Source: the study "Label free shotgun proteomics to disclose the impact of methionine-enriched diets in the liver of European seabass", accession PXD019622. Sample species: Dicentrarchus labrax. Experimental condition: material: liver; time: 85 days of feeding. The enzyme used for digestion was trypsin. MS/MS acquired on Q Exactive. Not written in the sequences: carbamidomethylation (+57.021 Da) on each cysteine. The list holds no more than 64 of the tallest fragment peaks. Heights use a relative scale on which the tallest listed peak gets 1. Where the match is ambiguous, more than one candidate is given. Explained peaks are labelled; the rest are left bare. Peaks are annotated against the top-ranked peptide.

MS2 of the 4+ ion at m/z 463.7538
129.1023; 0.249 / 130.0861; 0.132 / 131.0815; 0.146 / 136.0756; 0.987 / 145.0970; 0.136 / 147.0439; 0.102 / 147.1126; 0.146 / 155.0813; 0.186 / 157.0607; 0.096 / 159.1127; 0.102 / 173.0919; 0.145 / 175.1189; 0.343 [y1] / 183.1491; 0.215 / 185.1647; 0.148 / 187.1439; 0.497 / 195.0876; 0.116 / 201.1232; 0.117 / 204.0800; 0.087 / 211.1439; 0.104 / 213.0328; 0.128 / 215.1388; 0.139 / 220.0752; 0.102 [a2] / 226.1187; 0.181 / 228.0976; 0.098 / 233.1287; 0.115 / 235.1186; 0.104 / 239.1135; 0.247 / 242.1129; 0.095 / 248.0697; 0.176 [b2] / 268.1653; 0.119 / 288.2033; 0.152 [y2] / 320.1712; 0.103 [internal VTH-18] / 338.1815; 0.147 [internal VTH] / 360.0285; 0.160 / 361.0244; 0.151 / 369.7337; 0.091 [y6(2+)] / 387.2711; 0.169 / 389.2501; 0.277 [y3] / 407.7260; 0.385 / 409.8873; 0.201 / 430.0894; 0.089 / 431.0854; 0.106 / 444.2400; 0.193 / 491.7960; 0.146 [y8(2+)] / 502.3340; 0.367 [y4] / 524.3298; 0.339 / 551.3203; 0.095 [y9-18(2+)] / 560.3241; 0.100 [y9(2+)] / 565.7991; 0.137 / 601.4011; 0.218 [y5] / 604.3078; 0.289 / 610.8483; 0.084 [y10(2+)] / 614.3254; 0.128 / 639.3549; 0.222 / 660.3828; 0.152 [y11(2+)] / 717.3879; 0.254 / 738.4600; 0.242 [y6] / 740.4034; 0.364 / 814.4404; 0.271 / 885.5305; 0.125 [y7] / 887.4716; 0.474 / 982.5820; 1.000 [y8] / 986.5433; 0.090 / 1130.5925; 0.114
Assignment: SCATIVTHPFHVITLR (confidence 0.99)
Mods: only the fixed ones; Precursor mass error: +1.9 ppm; Matched intensity: 30%; Bond coverage: 12 of 15; Precursor neutral mass: 1850.986 Da
Probably mixed in: YPGSVFTDHVLR (3+, m/z 464.24): y3 387.2711, y4 524.3298, y5 639.3549, y6 740.4034, y7 887.4716, y8 986.5433, y10 1130.5925